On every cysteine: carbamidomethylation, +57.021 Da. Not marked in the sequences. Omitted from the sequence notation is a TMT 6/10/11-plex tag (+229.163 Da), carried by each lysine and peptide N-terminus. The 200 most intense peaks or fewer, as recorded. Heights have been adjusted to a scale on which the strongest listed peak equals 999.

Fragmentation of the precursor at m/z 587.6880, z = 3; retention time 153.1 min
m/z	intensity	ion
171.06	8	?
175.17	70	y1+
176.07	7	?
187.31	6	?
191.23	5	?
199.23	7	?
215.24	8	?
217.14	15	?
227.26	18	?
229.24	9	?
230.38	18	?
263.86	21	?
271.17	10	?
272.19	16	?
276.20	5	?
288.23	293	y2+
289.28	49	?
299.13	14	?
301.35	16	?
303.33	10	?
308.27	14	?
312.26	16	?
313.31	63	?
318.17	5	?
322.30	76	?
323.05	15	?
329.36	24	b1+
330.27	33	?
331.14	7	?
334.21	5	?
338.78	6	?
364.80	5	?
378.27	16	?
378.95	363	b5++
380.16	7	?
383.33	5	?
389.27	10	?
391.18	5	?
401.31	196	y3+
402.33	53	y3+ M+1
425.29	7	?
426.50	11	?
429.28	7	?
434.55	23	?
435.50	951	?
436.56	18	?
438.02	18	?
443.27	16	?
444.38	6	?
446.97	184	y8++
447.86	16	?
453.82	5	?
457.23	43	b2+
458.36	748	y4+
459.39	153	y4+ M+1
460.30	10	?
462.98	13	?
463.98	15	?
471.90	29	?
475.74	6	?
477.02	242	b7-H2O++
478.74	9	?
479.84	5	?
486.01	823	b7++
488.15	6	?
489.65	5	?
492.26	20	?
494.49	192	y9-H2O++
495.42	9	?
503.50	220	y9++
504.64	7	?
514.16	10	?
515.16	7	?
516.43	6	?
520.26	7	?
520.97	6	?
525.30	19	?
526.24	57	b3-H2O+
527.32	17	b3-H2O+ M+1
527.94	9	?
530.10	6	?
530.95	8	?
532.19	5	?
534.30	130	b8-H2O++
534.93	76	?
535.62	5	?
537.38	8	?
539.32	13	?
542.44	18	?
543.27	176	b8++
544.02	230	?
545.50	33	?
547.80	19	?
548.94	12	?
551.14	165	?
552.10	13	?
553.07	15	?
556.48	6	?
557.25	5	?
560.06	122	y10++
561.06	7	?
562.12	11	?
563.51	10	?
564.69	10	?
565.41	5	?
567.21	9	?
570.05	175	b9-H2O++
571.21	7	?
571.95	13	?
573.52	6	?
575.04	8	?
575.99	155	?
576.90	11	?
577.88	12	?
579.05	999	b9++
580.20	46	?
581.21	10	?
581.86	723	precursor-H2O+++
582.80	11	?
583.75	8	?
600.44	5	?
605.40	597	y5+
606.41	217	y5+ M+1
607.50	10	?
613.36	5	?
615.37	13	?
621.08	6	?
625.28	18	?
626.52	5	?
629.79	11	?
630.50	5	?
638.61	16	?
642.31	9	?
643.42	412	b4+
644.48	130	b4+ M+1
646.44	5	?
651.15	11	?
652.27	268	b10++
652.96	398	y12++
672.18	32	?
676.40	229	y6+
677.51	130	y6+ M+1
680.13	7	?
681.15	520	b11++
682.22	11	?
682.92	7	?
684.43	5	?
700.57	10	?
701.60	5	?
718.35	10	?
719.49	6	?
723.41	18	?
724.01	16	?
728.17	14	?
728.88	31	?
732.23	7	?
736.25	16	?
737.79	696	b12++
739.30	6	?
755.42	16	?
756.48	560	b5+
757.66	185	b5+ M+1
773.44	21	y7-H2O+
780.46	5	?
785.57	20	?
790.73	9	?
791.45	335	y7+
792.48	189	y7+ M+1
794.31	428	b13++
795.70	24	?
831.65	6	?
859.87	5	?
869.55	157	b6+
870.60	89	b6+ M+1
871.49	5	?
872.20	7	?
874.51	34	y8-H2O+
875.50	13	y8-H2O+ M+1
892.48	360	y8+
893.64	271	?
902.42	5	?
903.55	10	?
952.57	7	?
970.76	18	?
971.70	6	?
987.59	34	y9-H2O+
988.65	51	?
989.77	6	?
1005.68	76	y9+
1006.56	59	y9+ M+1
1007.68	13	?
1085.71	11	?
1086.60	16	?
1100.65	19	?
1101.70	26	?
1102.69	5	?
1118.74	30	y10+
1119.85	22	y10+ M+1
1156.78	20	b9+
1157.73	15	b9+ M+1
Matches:
1. VQSVLLTDAFGIIR (prob. 0.99)
Modified residues: only the fixed ones
Formula: C78[13C]4H138N19[15N]O22
Mass error: +1.3 ppm
Bond coverage: 12 of 13
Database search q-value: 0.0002
Protein: Pre-mRNA-splicing factor RSE1 (PAPYR_6125, A0ABQ8UH97)
Location: 52-65
Protein's organism: Paratrimastix pyriformis
Precursor neutral mass: 1760.042 Da
Order not fixed by the main ion series: S3-V4

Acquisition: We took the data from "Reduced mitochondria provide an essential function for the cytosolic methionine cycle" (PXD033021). organism=Paratrimastix pyriformis. Sample details: material: cells; tmt channels: differential centrifugation subcellular fractions (LOPIT). Digested with trypsin. Acquisition details: instrument Orbitrap Fusion, fragmentation CID. Low-resolution MS/MS; allow 0.5 m/z on fragment masses.